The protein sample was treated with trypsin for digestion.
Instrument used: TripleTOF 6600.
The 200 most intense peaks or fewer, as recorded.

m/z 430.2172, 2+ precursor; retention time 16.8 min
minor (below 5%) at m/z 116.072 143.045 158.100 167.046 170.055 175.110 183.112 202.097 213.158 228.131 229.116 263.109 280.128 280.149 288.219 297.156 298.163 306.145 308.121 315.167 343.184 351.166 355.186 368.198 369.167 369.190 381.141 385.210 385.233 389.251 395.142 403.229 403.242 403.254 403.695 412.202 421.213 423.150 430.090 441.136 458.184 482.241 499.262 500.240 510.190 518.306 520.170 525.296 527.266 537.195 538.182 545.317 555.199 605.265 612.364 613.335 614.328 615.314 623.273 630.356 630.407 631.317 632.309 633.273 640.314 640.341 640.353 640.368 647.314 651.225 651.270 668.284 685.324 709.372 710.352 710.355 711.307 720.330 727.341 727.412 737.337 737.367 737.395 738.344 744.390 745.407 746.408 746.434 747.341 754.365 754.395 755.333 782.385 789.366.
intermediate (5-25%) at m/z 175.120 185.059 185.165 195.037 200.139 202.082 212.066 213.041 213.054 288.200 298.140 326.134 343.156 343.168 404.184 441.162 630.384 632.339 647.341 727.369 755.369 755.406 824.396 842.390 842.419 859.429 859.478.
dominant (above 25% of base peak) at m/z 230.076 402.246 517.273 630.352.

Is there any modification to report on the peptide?
Modifications to report: none.

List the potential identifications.
DNLDNLR, 0.99

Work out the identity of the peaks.
175.120 y1; 288.200 y2; 402.246 y3; 517.273 y4; 630.356 y5; 744.390 y6; 230.076 b2; 343.156 b3; 458.184 b4; 685.324 b6; 385.210 y3-NH3; 499.262 y4-H2O; 500.240 y4-NH3; 613.335 y5-NH3; 727.369 y6-NH3; 212.066 b2-H2O; 213.054 b2-NH3; 326.134 b3-NH3; 441.162 b4-NH3; 555.199 b5-NH3; 668.284 b6-NH3; 202.082 a2; 315.167 a3; 421.213 precursor-H2O²⁺; 859.429 precursor; 200.139 int. NL-CO; 228.131 int. NL; 229.116 int. LD